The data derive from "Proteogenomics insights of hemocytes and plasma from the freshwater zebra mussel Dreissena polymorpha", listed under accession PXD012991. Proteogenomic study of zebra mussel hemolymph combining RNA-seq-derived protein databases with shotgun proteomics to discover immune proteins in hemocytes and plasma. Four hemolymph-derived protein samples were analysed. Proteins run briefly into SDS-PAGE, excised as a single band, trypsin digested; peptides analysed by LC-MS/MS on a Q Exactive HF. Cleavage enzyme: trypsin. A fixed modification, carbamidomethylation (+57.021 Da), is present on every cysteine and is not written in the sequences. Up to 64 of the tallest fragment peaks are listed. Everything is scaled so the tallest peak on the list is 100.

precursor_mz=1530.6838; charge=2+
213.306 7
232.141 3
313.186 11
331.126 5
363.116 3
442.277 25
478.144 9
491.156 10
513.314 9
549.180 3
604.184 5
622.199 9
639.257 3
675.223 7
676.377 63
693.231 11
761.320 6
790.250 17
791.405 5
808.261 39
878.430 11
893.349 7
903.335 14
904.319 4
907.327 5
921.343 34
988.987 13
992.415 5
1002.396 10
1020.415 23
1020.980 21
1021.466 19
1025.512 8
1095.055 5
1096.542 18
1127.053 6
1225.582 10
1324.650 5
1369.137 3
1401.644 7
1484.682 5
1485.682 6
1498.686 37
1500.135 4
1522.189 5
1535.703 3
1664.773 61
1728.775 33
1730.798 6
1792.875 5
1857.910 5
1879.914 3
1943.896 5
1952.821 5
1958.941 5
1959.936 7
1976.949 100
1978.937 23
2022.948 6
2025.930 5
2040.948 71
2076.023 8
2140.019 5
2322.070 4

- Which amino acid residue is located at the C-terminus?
  Arginine (R)

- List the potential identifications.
  1. SGDACMADLVPSKPM[Oxidation]CVEAFSDYAPLGR: near certain

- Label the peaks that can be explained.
  232.141 = y2, 313.186 = internal PSK, 331.126 = b4, 363.116 = internal ACM, 442.277 = y4, 478.144 = internal DACM, 491.156 = b5, 513.314 = y5, 604.184 = b6-H2O, 622.199 = b6, 675.223 = b7-H2O, 676.377 = y6, 693.231 = b7, 790.250 = b8-H2O, 791.405 = y7, 808.261 = b8, 878.430 = y8, 893.349 = a9, 903.335 = b9-H2O, 921.343 = b9, 988.987 = y18-CH4SO^2, 992.415 = a10, 1002.396 = b10-H2O, 1020.415 = b10, 1020.980 = y18^2, 1025.512 = y9, 1095.055 = y20-CH4SO^2, 1096.542 = y10, 1127.053 = y20^2, 1225.582 = y11, 1324.650 = y12, 1484.682 = y13, 1485.682 = y13+i, 1498.686 = precursor-CH4SO^2, 1664.773 = y15-CH4SO, 1728.775 = y15, 1792.875 = y16-CH4SO, 1943.896 = y17, 1976.949 = y18-CH4SO, 2022.948 = y18-H2O, 2040.948 = y18, 2076.023 = y19-CH4SO, 2140.019 = y19

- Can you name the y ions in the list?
  y2, y4, y5, y6, y7, y8, y9, y10, y11, y12, y13, y15, y17, y18, y19 and y20.

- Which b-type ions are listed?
  b4, b5, b6, b7, b8, b9 and b10.